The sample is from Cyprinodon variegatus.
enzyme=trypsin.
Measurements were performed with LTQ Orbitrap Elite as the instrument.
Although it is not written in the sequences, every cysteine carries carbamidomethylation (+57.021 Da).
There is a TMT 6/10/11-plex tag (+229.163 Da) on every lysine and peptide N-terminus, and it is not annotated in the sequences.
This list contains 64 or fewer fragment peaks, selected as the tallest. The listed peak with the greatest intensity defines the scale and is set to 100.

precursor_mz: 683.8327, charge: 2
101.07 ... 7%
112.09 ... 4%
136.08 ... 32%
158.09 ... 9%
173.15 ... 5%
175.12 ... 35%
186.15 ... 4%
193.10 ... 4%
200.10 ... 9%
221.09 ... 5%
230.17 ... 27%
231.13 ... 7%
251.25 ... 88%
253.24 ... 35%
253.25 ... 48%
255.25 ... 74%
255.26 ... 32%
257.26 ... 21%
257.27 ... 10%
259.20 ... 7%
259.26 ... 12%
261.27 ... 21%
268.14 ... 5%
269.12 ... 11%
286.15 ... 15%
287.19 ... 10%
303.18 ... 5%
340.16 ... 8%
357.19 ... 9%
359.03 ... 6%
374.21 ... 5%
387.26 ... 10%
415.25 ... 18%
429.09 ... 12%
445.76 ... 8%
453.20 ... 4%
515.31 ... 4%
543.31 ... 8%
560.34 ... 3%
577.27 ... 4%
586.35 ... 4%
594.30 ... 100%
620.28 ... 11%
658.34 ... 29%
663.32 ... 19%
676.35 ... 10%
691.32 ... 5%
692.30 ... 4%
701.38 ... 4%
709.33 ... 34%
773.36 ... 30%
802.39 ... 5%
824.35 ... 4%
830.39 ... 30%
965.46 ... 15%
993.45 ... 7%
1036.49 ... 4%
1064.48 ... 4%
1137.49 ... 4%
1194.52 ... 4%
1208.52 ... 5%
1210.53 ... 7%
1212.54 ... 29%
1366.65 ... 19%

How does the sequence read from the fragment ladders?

The precursor, m/z 683.8327 with charge state 2+, has neutral mass 1365.651 Da.

y series, read from the C-terminus, beginning at water plus a proton (19.018):
y1 175.12: +156.10 = R
y2 303.18: +128.06 = Q
y3 374.21: +71.03 = A
y5 594.30: +220.09 = tentatively G + Y, order unknown
y6 709.33: +115.03 = a gap consistent with D
y7 824.35: +115.02 = D
From the last y ion up to MH+: 542.31 = unidentified residues

In the b series, reading runs from the N-terminus and begins at a proton (1.007):
b1 287.19: +286.18 = G with the terminal +229.16
b2 415.25: +128.06 = Q
b3 543.31: +128.06 = Q
b4 658.34: +115.03 = D
b5 773.36: +115.02 = a gap consistent with D
b6 830.39: +57.03 = G
b7 993.45: +163.06 = Y
b8 1064.48: +71.03 = A
Subtracting water and the last b ion from MH+: 284.17 = tentatively Q + R, order unknown

The steps fix GQQD[115.02]GYAQR, where a mass stands for residues that they leave open.

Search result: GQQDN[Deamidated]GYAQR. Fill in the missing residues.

- N[Deamidated]: calculated 115.027, observed 115.02
Whole peptide: calculated 1365.648 Da, measured 1365.651.

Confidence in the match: 99%
Explained peaks: immonium Q at 101.07, immonium R-17 at 112.09, immonium Y at 136.08, y1-17 at 158.09, y1 at 175.12, internal GY-28 at 193.10, internal AQ at 200.10, internal GY at 221.09, intact tag at 230.17, a1 at 259.20, y2-17 at 286.15, b1 at 287.19, y2 at 303.18, y3-17 at 357.19, y3 at 374.21, a2 at 387.26, b2 at 415.25, a3 at 515.31, b3 at 543.31, y5-17 at 577.27, y5 at 594.30, b4 at 658.34, y6-17 at 692.30, y6 at 709.33, b5 at 773.36, a6 at 802.39, y7 at 824.35, b6 at 830.39, a7 at 965.46, b7 at 993.45, a8 at 1036.49, b8 at 1064.48, precursor at 1366.65